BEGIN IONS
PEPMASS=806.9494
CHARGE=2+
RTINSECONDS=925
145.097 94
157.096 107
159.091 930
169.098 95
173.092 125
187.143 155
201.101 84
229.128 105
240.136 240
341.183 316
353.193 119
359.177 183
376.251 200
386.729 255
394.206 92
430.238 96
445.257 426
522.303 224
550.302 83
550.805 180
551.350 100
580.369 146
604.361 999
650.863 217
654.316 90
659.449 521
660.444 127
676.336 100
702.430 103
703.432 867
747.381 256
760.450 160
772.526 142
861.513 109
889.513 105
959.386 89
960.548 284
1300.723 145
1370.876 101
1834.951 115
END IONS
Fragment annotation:
m/z 376.251: b1 +[TMTpro]-A
m/z 604.361: b3 +LD
m/z 703.432: b4 +V
m/z 889.513: b5 +W
m/z 960.548: b6 +A
m/z 1300.723: b10-H2O
m/z 861.513: a5
m/z 159.091: immonium W
Best hit: [TMTpro]-ALDVWATGVTLY
Estimated confidence: 70%
Other contenders: nothing close

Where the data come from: The material is from Homo sapiens. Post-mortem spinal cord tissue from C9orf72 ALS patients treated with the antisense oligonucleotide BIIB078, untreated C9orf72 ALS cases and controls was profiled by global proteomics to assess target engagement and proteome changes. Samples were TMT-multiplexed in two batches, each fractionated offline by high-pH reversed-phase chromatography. Sample conditions: run type: fraction series; material: spinal cord tissue; extract: high-pH reversed-phase peptide fraction; fraction: 05. The protease here was trypsin. Acquisition details: instrument Orbitrap Astral, fragmentation HCD.